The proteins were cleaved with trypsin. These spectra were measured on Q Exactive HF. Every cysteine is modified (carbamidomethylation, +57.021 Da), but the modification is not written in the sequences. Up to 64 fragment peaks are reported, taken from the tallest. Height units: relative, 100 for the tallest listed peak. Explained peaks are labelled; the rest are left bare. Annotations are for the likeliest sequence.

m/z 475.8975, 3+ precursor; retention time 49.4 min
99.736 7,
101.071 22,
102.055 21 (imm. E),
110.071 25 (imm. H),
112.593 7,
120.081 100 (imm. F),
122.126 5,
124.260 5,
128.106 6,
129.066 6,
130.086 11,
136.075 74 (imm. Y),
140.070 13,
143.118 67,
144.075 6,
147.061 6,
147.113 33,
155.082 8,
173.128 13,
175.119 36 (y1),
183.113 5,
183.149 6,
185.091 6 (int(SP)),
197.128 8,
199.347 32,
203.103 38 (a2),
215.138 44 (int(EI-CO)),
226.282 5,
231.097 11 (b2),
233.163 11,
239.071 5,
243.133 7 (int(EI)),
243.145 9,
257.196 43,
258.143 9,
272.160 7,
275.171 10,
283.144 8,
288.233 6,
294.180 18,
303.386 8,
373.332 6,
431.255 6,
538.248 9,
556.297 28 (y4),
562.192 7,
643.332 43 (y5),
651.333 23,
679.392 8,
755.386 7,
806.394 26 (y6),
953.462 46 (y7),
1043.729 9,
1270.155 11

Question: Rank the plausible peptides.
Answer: TEEIFYSPHFR
Posterior probability: 99%